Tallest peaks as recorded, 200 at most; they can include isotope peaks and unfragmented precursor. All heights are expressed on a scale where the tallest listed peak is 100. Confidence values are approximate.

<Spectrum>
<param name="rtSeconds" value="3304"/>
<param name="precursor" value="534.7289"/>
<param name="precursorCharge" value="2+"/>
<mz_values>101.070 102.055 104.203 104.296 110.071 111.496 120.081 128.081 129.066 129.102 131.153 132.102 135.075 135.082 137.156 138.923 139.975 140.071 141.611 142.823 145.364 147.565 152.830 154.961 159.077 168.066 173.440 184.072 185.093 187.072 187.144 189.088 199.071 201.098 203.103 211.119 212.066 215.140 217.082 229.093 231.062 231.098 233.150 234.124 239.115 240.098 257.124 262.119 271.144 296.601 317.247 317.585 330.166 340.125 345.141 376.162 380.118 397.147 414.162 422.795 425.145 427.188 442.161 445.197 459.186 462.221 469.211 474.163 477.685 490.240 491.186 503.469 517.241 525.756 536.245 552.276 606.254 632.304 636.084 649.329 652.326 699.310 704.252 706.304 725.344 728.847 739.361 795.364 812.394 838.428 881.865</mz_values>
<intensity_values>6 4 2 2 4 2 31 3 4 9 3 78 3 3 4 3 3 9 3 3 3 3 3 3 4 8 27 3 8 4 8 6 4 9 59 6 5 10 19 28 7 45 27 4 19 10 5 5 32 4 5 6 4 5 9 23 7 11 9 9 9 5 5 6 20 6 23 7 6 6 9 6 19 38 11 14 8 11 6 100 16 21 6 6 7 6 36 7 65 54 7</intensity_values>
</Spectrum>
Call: TENNFDDTI
Conf.: high
PTMs: none; Molecular formula: C44H65N11O20; Error: +2.4 ppm; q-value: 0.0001; Protein's organism: Homo sapiens; Observed mass: 1067.443 Da; Stretches of unproven order: T1-E2
Peak labels: y1 at 132.102 | a2 at 203.103 | b2 at 231.098 | imm F at 120.081 | y2 at 233.150 | internal NNF at 376.162 | b4 at 459.186 | y2-H2O at 215.140 | internal NNFD at 491.186 | b3 at 345.141 | b5 at 606.254 | b6-NH3 at 704.252 | y6-H2O at 706.304 | y4-H2O at 445.197 | b4-NH3 at 442.161 | y3-H2O at 330.166 | imm E at 102.055

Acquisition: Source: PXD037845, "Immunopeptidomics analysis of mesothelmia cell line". Organism of origin: Homo sapiens. No protease step here; the peptides were measured undigested. Spectrometer: Orbitrap Fusion.